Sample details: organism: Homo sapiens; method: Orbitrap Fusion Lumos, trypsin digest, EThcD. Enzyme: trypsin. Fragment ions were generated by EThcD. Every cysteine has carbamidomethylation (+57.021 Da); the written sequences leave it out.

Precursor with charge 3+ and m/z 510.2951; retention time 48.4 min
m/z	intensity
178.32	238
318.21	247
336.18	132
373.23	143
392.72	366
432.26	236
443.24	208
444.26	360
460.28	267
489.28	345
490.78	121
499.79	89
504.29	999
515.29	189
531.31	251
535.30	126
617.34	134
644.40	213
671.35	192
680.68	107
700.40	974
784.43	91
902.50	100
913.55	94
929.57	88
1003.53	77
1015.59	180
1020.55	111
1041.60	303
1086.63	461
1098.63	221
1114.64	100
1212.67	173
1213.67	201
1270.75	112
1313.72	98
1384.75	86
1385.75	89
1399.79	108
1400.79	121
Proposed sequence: KATNGQALTLAAIEK
Conf.: 0.99
Also possible: none in contention
PTMs: none; Chemical formula: C66H117N19O22; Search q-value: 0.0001; Neutral mass: 1527.863 Da; Residues whose order the peaks leave open: A12-I13
Assignments:
ion	m/z
y4	460.28
y5	531.31
y6	644.40
y9	929.57
y11	1114.64
z4	444.26
z5	515.29
z9	913.55
z10	1041.60
z11	1098.63
z12	1212.67
z13	1313.72
z14	1384.75
b7	671.35
b7^2	336.18
b8	784.43
b8^2	392.72
b9^2	443.24
b10^2	499.79
b11^2	535.30
c3	318.21
c4	432.26
c5	489.28
c6	617.34
c9	902.50
c10	1015.59
c11	1086.63
c13	1270.75
c14	1399.79
c14^2	700.40
z12+H	1213.67
z14+H	1385.75
b10-H2O^2	490.78
p-H2O^3	504.29
c14 iso1	1400.79